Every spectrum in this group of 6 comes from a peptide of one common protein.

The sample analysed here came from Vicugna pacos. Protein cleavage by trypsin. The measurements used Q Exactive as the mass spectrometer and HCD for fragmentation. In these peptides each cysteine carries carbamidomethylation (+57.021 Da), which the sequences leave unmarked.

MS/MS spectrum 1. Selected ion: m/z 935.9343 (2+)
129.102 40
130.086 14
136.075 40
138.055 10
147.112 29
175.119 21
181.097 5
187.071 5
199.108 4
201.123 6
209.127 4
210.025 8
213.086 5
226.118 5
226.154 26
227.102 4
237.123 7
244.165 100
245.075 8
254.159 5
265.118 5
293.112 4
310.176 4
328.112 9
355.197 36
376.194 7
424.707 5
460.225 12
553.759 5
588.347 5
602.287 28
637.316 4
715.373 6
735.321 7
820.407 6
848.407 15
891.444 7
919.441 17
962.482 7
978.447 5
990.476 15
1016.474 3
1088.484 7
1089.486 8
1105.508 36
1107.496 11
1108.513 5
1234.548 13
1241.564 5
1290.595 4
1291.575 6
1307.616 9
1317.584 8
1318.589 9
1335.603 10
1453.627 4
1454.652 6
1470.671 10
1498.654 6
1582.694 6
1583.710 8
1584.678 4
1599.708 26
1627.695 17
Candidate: RPCFSSLAADETYEPK (confidence 99%)
Assigned peaks: {"y1-H2O": 129.102, "y1-NH3": 130.086, "Imm-Y": 136.075, "y1": 147.112, "internal-AD": 187.071, "internal-EP-CO": 199.108, "internal-SL": 201.123, "y2-H2O": 226.154, "internal-EP": 227.102, "internal-TY-CO": 237.123, "y2": 244.165, "internal-DE": 245.075, "b2": 254.159, "internal-TY": 265.118, "internal-YE": 293.112, "y3-H2O": 355.197, "b8^2": 460.225, "y5": 637.316, "b6": 735.321, "a7": 820.407, "b7": 848.407, "a8": 891.444, "b8": 919.441, "a9": 962.482, "b9": 990.476, "b10-NH3": 1088.484, "b10-NH3+i": 1089.486, "b10": 1105.508, "b11": 1234.548, "b12-H2O": 1317.584, "b12-H2O+i": 1318.589, "b12": 1335.603, "a13": 1470.671, "b13": 1498.654, "y14-H2O": 1599.708, "b14": 1627.695}

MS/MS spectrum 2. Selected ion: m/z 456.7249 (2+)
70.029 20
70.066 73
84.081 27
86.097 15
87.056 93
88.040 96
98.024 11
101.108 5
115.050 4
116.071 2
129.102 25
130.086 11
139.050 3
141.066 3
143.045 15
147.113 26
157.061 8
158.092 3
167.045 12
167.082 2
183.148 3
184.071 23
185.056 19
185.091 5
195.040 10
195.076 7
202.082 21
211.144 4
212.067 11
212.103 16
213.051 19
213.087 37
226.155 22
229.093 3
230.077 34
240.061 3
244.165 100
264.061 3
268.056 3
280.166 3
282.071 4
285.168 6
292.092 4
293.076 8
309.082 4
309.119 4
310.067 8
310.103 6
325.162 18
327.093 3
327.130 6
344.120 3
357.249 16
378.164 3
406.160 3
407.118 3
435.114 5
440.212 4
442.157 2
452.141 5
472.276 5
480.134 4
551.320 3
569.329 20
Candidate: NDNPDLPK (confidence 99%)
Assigned peaks: {"Imm-P": 70.066, "Imm-K-NH3": 84.081, "Imm-L/I": 86.097, "a1": 87.056, "Imm-D": 88.040, "Imm-K": 101.108, "y1-H2O": 129.102, "y1-NH3": 130.086, "y1": 147.113, "internal-LP-CO": 183.148, "internal-PD-CO": 185.091, "a2": 202.082, "internal-LP": 211.144, "b2-H2O": 212.067, "internal-NP": 212.103, "b2-NH3": 213.051, "internal-PD": 213.087, "y2-H2O": 226.155, "b2": 230.077, "y2": 244.165, "y5^2": 285.168, "b3-NH3": 327.093, "internal-DNP": 327.130, "b3": 344.120, "y3": 357.249, "internal-NPDL": 440.212, "internal-DNPD": 442.157, "y4": 472.276, "y5-H2O": 551.320, "y5": 569.329}

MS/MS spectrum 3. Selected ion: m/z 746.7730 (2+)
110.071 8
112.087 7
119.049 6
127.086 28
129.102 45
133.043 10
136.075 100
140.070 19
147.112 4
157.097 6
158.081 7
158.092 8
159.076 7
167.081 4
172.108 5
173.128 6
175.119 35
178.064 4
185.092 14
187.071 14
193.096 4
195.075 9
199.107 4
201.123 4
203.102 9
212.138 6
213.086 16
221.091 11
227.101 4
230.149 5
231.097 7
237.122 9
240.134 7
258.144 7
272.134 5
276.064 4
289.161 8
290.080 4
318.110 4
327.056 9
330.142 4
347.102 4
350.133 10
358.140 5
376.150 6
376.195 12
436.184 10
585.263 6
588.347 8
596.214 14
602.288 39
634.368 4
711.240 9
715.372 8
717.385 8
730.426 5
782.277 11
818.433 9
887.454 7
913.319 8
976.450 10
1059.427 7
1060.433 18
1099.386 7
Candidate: ETYGEMADCCEK (confidence 99%)
Assigned peaks: {"y1-H2O": 129.102, "Imm-C(cam)": 133.043, "Imm-Y": 136.075, "y1": 147.112, "a2": 203.102, "b2-H2O": 213.086, "b2": 231.097, "y2-H2O": 258.144, "internal-GEM": 318.110, "internal-ADC": 347.102, "internal-YGE": 350.133, "b3-H2O": 376.150, "y3": 436.184, "y4": 596.214, "y5": 711.240, "y6": 782.277, "y7": 913.319, "y9": 1099.386}

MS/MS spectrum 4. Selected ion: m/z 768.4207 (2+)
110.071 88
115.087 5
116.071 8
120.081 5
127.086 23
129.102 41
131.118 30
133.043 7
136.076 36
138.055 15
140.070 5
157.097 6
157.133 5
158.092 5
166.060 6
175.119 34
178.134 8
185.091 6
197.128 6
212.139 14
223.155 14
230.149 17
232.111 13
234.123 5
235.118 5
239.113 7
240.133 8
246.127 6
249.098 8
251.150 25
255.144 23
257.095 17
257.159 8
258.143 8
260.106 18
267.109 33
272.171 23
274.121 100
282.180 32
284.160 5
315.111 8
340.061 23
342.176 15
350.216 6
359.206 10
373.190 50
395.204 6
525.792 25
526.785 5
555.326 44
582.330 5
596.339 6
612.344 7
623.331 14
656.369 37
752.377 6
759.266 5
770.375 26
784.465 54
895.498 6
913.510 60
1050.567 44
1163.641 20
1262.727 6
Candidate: LCVLHEKTPVSPR (confidence 99%)
Assigned peaks: {"Imm-H": 110.071, "Imm-C(cam)": 133.043, "internal-SP-CO": 157.097, "y1-NH3": 158.092, "y1": 175.119, "internal-SP": 185.091, "internal-PV": 197.128, "internal-KT-H2O": 212.139, "internal-LH-CO": 223.155, "internal-KT": 230.149, "internal-CV-CO": 232.111, "internal-HE-CO": 239.113, "internal-EK-H2O": 240.133, "a2": 246.127, "internal-HE-H2O": 249.098, "internal-LH": 251.150, "y2-NH3": 255.144, "internal-EK": 258.143, "internal-CV": 260.106, "internal-HE": 267.109, "y2": 272.171, "b2": 274.121, "internal-PVS": 284.160, "y3-NH3": 342.176, "internal-VLH": 350.216, "y3": 359.206, "b3": 373.190, "internal-HEK": 395.204, "y9^2": 525.792, "y5": 555.326, "y10^2": 582.330, "b5": 623.331, "y6": 656.369, "b6": 752.377, "y7": 784.465, "y8-H2O": 895.498, "y8": 913.510, "y9": 1050.567, "y10": 1163.641, "y11": 1262.727}

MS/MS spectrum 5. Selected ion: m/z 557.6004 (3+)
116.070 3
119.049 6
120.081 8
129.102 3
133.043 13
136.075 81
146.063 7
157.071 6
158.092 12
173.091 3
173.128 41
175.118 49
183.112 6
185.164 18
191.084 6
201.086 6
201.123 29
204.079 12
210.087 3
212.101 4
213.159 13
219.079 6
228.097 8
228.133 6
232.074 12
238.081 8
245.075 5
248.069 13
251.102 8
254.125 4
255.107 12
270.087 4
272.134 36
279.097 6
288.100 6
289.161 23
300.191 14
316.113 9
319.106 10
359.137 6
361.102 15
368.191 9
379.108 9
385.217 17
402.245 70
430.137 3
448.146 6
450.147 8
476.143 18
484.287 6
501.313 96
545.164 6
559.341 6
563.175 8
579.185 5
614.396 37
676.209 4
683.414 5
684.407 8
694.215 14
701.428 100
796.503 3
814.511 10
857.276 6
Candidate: MSCAEDYLSLVLNR (confidence 99%)
Assigned peaks: {"Imm-C(cam)": 133.043, "Imm-Y": 136.075, "y1-NH3": 158.092, "internal-AE-CO": 173.091, "internal-LS-CO": 173.128, "y1": 175.118, "internal-LS-H2O": 183.112, "internal-LV-CO": 185.164, "a2": 191.084, "internal-AE": 201.086, "internal-LS": 201.123, "internal-CA-CO": 204.079, "internal-LV": 213.159, "b2": 219.079, "internal-LN": 228.133, "internal-CA": 232.074, "internal-ED": 245.075, "internal-SC": 248.069, "internal-DY-CO": 251.102, "y2-NH3": 272.134, "internal-DY": 279.097, "y2": 289.161, "internal-SLV": 300.191, "internal-AED": 316.113, "internal-SCA": 319.106, "b3-H2O": 361.102, "b3": 379.108, "y3-NH3": 385.217, "y3": 402.245, "internal-SCAE": 448.146, "b4": 450.147, "internal-CAED": 476.143, "y4-NH3": 484.287, "y4": 501.313, "b5": 579.185, "y5": 614.396, "b6-H2O": 676.209, "y6-H2O": 683.414, "y6-NH3": 684.407, "b6": 694.215, "y6": 701.428, "y7-H2O": 796.503, "y7": 814.511, "b7": 857.276}

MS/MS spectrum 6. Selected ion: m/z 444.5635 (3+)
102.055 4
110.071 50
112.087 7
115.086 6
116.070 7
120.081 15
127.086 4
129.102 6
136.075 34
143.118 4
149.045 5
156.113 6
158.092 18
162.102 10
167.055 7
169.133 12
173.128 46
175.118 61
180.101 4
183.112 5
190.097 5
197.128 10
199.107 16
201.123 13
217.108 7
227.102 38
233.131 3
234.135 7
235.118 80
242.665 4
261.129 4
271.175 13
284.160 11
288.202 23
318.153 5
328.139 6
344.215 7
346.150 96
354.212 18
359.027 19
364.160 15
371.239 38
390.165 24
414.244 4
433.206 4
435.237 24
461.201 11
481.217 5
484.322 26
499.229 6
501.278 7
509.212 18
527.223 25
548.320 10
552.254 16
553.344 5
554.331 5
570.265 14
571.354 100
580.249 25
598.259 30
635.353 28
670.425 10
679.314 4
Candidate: HPEYAVSLM(ox)LR (confidence 99%)
Assigned peaks: {"Imm-E": 102.055, "Imm-H": 110.071, "Imm-R-NH3": 112.087, "Imm-Y": 136.075, "y1-NH3": 158.092, "internal-SL-CO": 173.128, "y1": 175.118, "internal-SL-H2O": 183.112, "internal-PE-CO": 199.107, "internal-SL": 201.123, "b2-H2O": 217.108, "internal-PE": 227.102, "b2": 235.118, "y2-NH3": 271.175, "y2": 288.202, "b3-H2O": 346.150, "b3": 364.160, "y3-CH4SO": 371.239, "internal-PEY": 390.165, "y3": 435.237, "internal-PEYA": 461.201, "y4-CH4SO": 484.322, "a4": 499.229, "b4-H2O": 509.212, "b4": 527.223, "y4": 548.320, "a5": 570.265, "y5-CH4SO": 571.354, "b5-H2O": 580.249, "b5": 598.259, "y5": 635.353, "y6-CH4SO": 670.425, "b6-H2O": 679.314}

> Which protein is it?
Albumin (ALB, A0A6I9IHM8).

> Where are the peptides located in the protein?
ETYGEMADCCEK (106-117), NDNPDLPK (131-138), HPEYAVSLMLR (361-371), MSCAEDYLSLVLNR (469-482), LCVLHEKTPVSPR (483-495), RPCFSSLAADETYEPK (508-523).

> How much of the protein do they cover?
Coverage by residue: 74 of 607 (12%).